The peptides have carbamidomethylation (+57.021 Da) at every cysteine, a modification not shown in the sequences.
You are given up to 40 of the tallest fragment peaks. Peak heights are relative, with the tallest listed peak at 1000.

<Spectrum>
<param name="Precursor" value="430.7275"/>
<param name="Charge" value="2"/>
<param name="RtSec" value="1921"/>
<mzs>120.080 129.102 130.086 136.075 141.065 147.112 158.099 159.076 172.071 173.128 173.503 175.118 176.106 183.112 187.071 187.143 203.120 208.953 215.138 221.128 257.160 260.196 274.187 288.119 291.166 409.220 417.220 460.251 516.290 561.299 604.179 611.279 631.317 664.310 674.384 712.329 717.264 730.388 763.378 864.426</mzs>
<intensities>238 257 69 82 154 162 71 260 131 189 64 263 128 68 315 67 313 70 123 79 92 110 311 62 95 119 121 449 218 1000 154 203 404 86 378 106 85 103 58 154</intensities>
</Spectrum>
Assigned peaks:
159.076 a2
175.118 y1
187.071 b2
187.143 IT-28 internal
215.138 IT internal
257.160 y2-17
274.187 y2
288.119 TGE internal
460.251 y4
561.299 y5
674.384 y6
Rank 1: GEITGEVR
Estimated probability: 50%
Other contenders: GELTGEVR (50%)
Measured neutral mass: 859.440 Da

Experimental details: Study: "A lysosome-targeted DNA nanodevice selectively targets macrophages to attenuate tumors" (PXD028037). The sample was taken from Mus musculus. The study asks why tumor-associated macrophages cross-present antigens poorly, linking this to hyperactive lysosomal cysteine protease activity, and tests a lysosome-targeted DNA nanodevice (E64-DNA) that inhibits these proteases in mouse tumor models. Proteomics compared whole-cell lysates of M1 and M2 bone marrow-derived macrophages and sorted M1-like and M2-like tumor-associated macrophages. For digestion, trypsin was used. Tandem mass spectra were obtained on Orbitrap Fusion Lumos by means of HCD fragmentation.